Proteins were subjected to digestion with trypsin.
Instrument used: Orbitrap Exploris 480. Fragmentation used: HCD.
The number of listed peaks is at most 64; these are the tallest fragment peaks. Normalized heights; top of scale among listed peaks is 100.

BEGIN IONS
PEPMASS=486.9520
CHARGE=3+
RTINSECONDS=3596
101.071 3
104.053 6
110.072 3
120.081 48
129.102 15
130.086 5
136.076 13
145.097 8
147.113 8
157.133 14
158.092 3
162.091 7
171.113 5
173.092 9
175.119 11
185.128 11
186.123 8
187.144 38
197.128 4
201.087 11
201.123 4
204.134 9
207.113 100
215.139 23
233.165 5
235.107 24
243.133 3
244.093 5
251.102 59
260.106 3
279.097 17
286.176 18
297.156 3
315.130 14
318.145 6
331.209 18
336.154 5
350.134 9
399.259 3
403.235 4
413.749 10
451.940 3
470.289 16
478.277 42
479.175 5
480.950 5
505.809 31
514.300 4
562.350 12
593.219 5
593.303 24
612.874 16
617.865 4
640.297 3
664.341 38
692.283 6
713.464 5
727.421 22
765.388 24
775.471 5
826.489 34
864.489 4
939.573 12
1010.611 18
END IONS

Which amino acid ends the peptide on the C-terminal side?
The residue is lysine (K).

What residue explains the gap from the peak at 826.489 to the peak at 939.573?
The observed gap, 113.084, agrees with the residue mass of leucine or isoleucine (L/I), 113.084.

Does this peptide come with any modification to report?
No reportable modification.

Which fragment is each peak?
147.113 = y1 +K, 204.134 = y2 +G, 514.300 = y5 +PNV, 727.421 = y7 +GR, 826.489 = y8 +V, 413.749 = y8++, 939.573 = y9 +I, 470.289 = y9++, 1010.611 = y10 +A, 505.809 = y10++, 562.350 = y11++ +L, 612.874 = y12++ +T, 235.107 = b2 +SF, 336.154 = b3 +T, 129.102 = y1-H2O, 130.086 = y1-NH3, 186.123 = y2-H2O, 286.176 = y3-NH3, 318.145 = b3-H2O, 207.113 = a2, 480.950 = parent-H2O+++, 157.133 = internal-LA-CO, 185.128 = internal-LA, 187.144 = internal-TL-CO, 197.128 = internal-TL-H2O, 215.139 = internal-TL, 399.259 = internal-TLAI, 120.081 = immonium F

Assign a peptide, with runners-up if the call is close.
#1 SFTLAIVGRPNVGK, 99%
Likely co-fragmented peptide: DYAENVTADFGVR (3+), giving 175.119 = y1, 279.097 = b2, 331.209 = y3, 350.134 = b3, 478.277 = y4, 479.175 = b4, 593.219 = b5, 593.303 = y5, 664.341 = y6, 692.283 = b6, 765.388 = y7